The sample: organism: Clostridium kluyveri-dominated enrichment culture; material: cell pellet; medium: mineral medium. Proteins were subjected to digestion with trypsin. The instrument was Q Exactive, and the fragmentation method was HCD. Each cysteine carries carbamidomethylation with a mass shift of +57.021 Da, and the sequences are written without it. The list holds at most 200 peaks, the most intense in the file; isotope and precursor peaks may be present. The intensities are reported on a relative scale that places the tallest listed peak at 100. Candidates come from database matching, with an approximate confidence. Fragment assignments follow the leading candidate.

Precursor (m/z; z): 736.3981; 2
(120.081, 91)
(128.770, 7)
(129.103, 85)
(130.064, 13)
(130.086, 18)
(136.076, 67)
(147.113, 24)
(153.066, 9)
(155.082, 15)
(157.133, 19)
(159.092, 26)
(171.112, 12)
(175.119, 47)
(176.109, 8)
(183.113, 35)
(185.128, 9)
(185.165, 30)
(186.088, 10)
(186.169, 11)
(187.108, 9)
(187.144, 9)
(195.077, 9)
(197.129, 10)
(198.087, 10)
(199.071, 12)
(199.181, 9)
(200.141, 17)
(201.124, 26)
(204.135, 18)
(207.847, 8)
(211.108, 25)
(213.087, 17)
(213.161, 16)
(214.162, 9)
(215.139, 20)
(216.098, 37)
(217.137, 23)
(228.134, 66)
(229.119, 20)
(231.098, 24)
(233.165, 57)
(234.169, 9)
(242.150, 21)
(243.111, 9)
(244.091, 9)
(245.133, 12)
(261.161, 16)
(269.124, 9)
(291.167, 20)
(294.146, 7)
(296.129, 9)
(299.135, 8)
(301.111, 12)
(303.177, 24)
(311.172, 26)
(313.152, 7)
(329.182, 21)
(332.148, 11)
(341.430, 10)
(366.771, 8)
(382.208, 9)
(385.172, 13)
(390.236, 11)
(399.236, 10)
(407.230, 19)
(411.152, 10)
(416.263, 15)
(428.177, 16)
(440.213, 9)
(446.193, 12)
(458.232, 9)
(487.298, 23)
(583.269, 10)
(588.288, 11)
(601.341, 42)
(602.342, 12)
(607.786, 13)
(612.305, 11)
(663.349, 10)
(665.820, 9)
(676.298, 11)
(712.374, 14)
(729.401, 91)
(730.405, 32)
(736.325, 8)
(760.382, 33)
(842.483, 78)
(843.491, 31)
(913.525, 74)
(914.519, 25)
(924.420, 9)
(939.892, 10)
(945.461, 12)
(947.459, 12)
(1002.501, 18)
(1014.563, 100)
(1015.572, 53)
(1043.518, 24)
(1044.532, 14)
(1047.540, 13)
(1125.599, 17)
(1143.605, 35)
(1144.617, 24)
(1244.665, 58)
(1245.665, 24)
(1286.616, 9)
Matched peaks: 175.119 y1; 303.177 y2; 416.263 y3; 487.298 y4; 601.341 y5; 729.401 y6; 842.483 y7; 913.525 y8; 1014.563 y9; 1143.605 y10; 1244.665 y11; 228.134 b2; 329.182 b3; 399.236 y3-NH3; 712.374 y6-NH3; 1125.599 y10-H2O; 211.108 b2-NH3; 311.172 b3-H2O; 440.213 b4-H2O; 612.305 b6-H2O; 200.141 a2; 332.148 TET internal; 602.342 y5 iso1; 730.405 y6 iso1; 843.491 y7 iso1; 1015.572 y9 iso1; 1144.617 y10 iso1; 1245.665 y11 iso1
Ranking:
- INTETAIQNALQR: 99%
Mods: none; Chemical formula: C61H106N20O22; Calculated mass: 1470.7791 Da; Precursor error: +1.8 ppm; Intensity explained: 42%; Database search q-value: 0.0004; Neutral mass: 1470.782 Da; Order not fixed by the main ion series: I1-N2